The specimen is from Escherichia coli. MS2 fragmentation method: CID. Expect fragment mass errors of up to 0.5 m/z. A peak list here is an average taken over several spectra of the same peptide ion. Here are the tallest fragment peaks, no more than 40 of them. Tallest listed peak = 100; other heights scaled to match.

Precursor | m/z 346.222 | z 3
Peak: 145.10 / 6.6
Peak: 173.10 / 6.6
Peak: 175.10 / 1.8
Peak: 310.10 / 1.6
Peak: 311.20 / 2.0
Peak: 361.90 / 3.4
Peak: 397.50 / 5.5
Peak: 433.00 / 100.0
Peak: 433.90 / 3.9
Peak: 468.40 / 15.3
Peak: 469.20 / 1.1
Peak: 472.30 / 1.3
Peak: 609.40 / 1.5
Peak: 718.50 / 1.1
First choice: TAAALHILVK
Confidence in the match: confident
Close rivals: nothing close
Modified residues: none
Elemental formula: C48H85N13O12
Theoretical neutral mass: 1035.6441 Da
Intensity explained: 92%
Source protein: Peptidyl-prolyl cis-trans isomerase C (ppiC, P0A9L5)
Protein's organism: Escherichia coli
Matched peaks: 145.10 (a2), 173.10 (b2), 361.90 (y6++), 397.50 (y7++), 433.00 (y8++), 468.40 (y9++), 472.30 (y4), 609.40 (y5)